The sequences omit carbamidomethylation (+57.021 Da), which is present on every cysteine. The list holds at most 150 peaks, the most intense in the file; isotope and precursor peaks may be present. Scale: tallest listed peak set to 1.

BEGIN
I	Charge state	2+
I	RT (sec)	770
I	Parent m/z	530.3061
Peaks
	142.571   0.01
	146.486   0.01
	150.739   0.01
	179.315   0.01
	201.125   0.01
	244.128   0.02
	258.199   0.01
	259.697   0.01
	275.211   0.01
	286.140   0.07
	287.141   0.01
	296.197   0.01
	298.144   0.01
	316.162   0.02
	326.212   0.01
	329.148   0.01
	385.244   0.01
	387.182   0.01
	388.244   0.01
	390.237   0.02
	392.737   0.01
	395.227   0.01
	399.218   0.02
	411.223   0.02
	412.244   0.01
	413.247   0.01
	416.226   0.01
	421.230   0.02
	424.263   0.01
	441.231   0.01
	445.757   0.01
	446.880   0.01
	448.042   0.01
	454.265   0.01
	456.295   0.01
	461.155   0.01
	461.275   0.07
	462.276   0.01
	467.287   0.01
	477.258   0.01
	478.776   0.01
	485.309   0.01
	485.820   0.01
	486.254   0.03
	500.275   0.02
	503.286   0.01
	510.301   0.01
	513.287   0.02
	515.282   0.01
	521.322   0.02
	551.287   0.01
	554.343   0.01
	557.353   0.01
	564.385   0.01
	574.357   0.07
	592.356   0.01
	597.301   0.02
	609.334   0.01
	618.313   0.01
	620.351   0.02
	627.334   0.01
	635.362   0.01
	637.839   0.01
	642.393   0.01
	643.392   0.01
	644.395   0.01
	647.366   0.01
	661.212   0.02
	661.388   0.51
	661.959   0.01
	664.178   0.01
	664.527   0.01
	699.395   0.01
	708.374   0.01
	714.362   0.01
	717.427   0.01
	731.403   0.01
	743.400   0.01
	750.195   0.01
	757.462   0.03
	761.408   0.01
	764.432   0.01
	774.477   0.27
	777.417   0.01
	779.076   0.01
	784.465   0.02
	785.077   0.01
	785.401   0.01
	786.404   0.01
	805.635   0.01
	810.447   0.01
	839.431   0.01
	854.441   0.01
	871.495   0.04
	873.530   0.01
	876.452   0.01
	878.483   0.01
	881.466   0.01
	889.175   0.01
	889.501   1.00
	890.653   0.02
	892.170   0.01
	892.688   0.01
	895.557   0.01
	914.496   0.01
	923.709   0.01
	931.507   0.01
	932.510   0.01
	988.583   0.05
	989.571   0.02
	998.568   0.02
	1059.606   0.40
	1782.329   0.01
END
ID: AVDISLADKK
Posterior probability: 0.99
Theoretical neutral mass: 1058.5972 Da; Mass error: +0.4 ppm; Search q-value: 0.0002; Organism: Phytophthora nicotianae; Order not fixed by the main ion series: none
Fragment assignments:
201.125 internal IS
244.128 internal DK
275.211 y2
286.140 b3
287.141 b3 13C
385.244 internal ISLA
390.237 y3
399.218 b4
461.275 y4
462.276 y4 13C
486.254 b5
574.357 y5
661.388 y6
757.462 y7-NH3
774.477 y7
785.401 b8
786.404 b8 13C
871.495 y8-H2O
889.501 y8
988.583 y9
1059.606 precursor

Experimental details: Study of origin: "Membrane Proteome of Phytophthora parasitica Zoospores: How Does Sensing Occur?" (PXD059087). Derived from Phytophthora nicotianae. The sample: material: zoospore flagella membrane fraction; time: zoospore stage; medium: V8 liquid medium, then 2% water agar for 7 days, zoospores released in water; extract: membrane-enriched (Mem-PER), SDS-PAGE gel band in-gel tryptic digest. The peptides result from digestion with trypsin. Instrument | timsTOF Pro.